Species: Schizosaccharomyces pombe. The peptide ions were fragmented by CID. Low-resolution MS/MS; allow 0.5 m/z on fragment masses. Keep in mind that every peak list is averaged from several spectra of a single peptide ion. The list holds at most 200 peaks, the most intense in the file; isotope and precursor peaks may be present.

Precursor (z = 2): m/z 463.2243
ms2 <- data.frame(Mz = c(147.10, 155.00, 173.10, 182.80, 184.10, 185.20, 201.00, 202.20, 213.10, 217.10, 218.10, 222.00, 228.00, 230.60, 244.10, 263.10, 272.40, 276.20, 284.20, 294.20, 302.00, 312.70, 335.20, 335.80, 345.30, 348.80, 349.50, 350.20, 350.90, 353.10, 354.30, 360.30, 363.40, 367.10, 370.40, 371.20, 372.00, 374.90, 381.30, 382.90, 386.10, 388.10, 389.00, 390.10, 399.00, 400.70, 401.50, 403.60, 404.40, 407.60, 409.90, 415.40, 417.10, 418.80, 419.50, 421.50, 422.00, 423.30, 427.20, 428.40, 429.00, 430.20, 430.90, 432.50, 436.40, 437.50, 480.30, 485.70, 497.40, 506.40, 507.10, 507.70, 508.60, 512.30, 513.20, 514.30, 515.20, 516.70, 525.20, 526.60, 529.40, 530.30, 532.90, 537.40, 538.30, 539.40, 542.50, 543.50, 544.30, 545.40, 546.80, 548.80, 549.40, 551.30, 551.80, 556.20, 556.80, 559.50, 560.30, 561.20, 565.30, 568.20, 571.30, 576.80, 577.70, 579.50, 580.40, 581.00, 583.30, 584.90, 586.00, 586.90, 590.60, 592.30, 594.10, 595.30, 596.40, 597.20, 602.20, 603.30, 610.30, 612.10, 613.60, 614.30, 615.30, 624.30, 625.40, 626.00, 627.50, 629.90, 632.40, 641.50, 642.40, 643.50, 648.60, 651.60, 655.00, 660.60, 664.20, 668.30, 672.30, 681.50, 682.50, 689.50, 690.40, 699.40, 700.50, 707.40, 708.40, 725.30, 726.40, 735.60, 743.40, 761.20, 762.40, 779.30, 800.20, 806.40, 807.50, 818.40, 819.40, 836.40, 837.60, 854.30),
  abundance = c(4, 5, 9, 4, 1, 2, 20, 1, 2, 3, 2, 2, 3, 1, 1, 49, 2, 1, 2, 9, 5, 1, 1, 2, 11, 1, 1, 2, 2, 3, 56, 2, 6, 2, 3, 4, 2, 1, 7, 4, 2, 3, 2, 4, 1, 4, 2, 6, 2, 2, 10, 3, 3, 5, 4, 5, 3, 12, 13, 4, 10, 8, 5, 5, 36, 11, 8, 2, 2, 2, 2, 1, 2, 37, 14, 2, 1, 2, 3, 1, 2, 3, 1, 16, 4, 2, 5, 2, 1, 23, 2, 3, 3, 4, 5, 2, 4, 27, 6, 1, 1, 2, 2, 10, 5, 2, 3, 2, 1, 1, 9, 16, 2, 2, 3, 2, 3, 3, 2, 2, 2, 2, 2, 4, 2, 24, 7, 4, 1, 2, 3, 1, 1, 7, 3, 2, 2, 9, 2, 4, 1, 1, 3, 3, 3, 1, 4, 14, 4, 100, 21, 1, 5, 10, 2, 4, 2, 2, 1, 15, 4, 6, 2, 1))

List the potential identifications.
AETSGWFK [99%]

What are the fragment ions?
147.10: y1 | 294.20: y2 | 480.30: y3 | 537.40: y4 | 624.30: y5 | 725.30: y6 | 201.00: b2 | 632.40: b6 | 779.30: b7 | 707.40: y6-18 | 354.30: y6-18^2+ | 836.40: y7-18 | 284.20: b3-18 | 371.20: b4-18 | 614.30: b6-18 | 761.20: b7-18 | 173.10: a2 | 538.30: y4 M+1 | 615.30: b6-18 M+1 | 625.40: y5 M+1 | 726.40: y6 M+1 | 837.60: y7-18 M+1

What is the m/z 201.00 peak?
The annotation at m/z 201.00 is b2, which stands for the first 2 residues (AE), charge 1+.

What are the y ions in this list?
y1, y2, y3, y4, y5 and y6.

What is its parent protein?
Uncharacterized membrane protein C365.16 (SPBC365.16, Q9Y7X4), residues 113 to 120.

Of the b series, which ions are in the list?
b2, b6 and b7.